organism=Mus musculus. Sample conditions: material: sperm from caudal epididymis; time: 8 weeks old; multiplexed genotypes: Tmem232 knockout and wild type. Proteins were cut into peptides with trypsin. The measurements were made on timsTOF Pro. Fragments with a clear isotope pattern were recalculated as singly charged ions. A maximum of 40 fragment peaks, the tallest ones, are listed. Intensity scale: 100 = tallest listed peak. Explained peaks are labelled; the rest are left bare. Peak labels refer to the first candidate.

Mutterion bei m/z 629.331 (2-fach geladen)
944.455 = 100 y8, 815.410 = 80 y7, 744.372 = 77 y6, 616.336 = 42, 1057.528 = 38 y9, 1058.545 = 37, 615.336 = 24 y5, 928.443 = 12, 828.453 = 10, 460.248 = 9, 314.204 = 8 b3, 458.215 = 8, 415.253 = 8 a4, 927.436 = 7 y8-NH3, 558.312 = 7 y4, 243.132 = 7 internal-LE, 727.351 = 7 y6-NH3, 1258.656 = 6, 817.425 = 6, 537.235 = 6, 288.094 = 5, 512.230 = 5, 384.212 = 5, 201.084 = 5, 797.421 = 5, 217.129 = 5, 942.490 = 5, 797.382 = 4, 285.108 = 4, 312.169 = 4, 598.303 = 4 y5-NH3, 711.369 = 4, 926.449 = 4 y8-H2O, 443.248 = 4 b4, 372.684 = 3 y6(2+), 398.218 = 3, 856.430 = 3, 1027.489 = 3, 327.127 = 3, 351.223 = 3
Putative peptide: SILEAEGVFHR
Conf.: 0.99
Not ruled out: none
Mods: none; Calculated mass: 1256.6513 Da; Backbone bonds with an ion: 6 of 10; Protein: CD109 antigen (Cd109, Q8R422); Species: Mus musculus